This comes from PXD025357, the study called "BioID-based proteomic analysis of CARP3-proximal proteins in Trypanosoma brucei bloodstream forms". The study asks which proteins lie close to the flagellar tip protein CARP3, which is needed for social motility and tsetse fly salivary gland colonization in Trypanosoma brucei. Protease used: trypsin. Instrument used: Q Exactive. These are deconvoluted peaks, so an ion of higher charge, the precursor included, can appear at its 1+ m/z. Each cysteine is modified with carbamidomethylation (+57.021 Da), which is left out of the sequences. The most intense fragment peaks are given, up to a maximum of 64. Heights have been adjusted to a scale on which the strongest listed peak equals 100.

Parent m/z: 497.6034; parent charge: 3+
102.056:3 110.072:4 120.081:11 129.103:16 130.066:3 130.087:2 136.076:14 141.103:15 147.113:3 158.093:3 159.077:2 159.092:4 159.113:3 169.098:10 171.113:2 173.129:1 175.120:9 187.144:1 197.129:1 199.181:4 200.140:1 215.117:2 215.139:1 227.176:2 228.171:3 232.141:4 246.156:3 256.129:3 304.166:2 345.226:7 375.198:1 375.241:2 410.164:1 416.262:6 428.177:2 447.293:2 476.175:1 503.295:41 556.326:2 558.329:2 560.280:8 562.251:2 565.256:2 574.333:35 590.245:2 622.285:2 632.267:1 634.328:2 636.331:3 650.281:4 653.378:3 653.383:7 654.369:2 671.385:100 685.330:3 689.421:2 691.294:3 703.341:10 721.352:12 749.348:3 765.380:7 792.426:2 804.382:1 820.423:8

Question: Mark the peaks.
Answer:
ion	m/z
y1	175.12
y2	232.14
y3	345.23
y4	416.26
y5	503.30
y6	574.33
y7	671.39
b2	228.17
b3	375.24
b6	634.33
b7	721.35
b8	820.42
y1-NH3	158.09
y2-NH3	215.12
y6-H2O	556.33
y7-H2O	653.38
b7-H2O	703.34
a8	792.43
internal PA-CO	141.10
internal AS	159.08
internal PA	169.10
internal IG	171.11
internal VP	197.13
internal PAS	256.13
immonium F	120.08

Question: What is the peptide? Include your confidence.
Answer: VKFN[Deamidated]GSSVPASAIGR (0.95)

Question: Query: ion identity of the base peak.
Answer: It is y7 at m/z 671.385: the last 7 residues (PASAIGR), charge 1+.